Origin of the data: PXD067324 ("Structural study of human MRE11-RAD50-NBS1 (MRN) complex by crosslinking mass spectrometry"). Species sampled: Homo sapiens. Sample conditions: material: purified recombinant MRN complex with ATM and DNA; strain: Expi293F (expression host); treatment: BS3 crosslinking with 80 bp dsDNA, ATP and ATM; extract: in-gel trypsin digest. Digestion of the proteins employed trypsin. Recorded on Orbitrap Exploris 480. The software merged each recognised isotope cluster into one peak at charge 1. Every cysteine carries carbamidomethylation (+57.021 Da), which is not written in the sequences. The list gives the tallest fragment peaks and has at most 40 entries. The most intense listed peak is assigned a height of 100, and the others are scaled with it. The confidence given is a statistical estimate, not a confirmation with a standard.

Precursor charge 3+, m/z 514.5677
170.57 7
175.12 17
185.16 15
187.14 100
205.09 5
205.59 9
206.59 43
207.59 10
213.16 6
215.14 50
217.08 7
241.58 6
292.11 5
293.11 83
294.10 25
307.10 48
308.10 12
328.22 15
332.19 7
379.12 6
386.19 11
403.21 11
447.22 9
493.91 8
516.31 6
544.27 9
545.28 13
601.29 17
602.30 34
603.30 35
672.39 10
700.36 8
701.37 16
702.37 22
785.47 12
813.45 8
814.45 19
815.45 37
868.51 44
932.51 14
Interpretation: RRDEM(+15.99)LGLVPMR, carrying an iron(III) ion in place of three protons (+52.911 Da) at an undetermined site
Match confidence: toss-up, 40%
Annotation: 175.12 y1, 403.21 y3, 672.39 y6, 785.47 y7, 932.51 y8, 379.12 b5 2+, 386.19 y3-NH3, 868.51 y8-CH4SO